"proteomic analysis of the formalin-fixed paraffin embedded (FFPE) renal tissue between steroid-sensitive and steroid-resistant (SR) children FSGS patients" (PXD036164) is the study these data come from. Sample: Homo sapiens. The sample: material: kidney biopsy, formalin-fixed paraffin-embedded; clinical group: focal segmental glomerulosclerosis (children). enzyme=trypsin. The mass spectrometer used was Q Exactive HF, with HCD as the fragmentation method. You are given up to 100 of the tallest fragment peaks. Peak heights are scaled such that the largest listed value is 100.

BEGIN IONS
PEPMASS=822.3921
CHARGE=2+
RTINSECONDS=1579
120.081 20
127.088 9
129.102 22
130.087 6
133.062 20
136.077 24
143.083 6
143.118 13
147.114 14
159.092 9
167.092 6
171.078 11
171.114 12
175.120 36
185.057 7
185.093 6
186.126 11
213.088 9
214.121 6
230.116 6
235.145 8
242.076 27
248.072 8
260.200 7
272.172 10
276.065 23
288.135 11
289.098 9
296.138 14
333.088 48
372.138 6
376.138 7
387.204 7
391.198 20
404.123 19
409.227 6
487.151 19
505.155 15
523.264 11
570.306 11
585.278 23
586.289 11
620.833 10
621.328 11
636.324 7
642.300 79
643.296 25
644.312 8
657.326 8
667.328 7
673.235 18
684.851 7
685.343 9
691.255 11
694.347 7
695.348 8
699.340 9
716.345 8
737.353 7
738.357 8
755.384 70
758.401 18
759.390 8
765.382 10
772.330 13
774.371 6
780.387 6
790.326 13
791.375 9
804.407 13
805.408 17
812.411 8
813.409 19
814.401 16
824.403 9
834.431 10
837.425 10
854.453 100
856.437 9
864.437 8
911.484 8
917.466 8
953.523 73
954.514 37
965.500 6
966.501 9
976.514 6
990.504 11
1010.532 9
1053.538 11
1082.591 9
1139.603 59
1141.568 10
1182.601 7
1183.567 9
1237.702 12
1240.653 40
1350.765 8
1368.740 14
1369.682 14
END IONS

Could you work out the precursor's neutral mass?
With 1.00728 as the proton mass, (m/z − 1.00728) × 2 = 1642.770 Da.

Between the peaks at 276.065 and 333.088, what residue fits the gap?
The peaks are 57.023 apart, matching glycine (G) with residue mass 57.021.

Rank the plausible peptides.
DC[+57.0215]GATWVVLGH[+57.0215]SER
Conf.: 0.90
Next best: n/a

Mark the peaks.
{"143.12": "internal-LG-28", "159.09": "immonium W", "171.11": "internal-LG", "175.12": "y_1", "230.12": "internal-GAT", "248.07": "a_2", "276.07": "b_2", "288.14": "internal-TW", "289.10": "internal-C[+57.0215]GA", "333.09": "b_3", "387.20": "internal-TWV", "391.20": "y_3", "404.12": "b_4", "570.31": "y_9(2+)", "585.28": "y_4", "620.83": "y_10(2+)", "621.33": "y_10(2+)+i", "642.30": "y_5", "691.26": "b_6", "738.36": "y_6-17", "755.38": "y_6", "790.33": "b_7", "837.43": "y_7-17", "854.45": "y_7", "953.52": "y_8", "1139.60": "y_9", "1240.65": "y_10"}

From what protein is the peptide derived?
Triosephosphate isomerase (TPI1, P60174), residues 86 to 99.

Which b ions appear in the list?
b2, b3, b4, b6 and b7.

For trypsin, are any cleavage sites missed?
Zero.